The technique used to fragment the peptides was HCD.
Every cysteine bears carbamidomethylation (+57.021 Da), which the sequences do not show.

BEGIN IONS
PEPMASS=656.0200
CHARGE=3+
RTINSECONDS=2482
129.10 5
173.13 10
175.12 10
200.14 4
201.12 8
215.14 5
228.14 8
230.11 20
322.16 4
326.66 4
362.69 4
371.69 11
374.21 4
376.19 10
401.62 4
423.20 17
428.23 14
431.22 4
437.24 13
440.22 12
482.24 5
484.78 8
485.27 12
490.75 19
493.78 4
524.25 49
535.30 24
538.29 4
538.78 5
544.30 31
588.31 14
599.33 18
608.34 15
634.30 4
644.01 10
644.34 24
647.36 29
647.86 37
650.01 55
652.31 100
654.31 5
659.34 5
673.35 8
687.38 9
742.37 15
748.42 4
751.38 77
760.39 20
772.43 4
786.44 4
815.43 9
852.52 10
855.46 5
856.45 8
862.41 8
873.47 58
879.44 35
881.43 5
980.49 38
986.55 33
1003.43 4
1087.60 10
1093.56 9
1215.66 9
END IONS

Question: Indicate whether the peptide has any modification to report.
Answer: Yes, specifically oxidation on M16.

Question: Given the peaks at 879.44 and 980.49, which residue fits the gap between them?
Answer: The observed gap, 101.05, agrees with the residue mass of threonine (T), 101.05.

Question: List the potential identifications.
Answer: SLKDNTTLLTQVQTTM[Oxidation]R - 0.90

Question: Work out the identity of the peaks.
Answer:
| m/z | ion |
|---|---|
| 173.13 | a2 |
| 175.12 | y1 |
| 200.14 | int. QV-CO |
| 201.12 | b2 |
| 215.14 | int. TL |
| 228.14 | int. QV |
| 230.11 | int. TQ |
| 322.16 | y2 |
| 326.66 | y5^2 |
| 371.69 | b7-H2O^2 |
| 376.19 | y6^2 |
| 423.20 | y3 |
| 428.23 | b8-H2O^2 |
| 431.22 | y7-H2O^2 |
| 437.24 | b8^2 |
| 440.22 | y7^2 |
| 482.24 | y8-NH3^2 |
| 484.78 | b9-H2O^2 |
| 485.27 | b9-NH3^2 |
| 490.75 | y8^2 |
| 493.78 | b9^2 |
| 524.25 | y4 |
| 535.30 | b10-H2O^2 |
| 538.29 | y9-H2O^2 |
| 538.78 | y9-NH3^2 |
| 544.30 | b10^2 |
| 588.31 | y5-CH4SO |
| 599.33 | b11-H2O^2 |
| 608.34 | b11^2 |
| 634.30 | y5-H2O |
| 650.01 | prec-H2O^3 |
| 652.31 | y5 |
| 659.34 | b6 |
| 687.38 | y6-CH4SO |
| 742.37 | b7-H2O |
| 751.38 | y6 |
| 760.39 | b7 |
| 772.43 | b14^2 |
| 855.46 | b8-H2O |
| 862.41 | y7-NH3 |
| 873.47 | b8 |
| 879.44 | y7 |
| 980.49 | y8 |
| 986.55 | b9 |
| 1087.60 | b10 |
| 1093.56 | y9 |
| 1215.66 | b11 |

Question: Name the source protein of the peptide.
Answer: Dynactin subunit 2 (DCTN2, Q13561), residues 363 to 379.

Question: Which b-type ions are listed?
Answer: b2, b6, b7, b8, b9, b10, b11 and b14.

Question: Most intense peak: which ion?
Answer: The peak at m/z 652.31 is the ion y5, which here means the last 5 residues (QTTMR), charge 1+.

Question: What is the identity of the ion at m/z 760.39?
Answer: m/z 760.39 is due to b7, that is, the first 7 residues (SLKDNTT), charge 1+.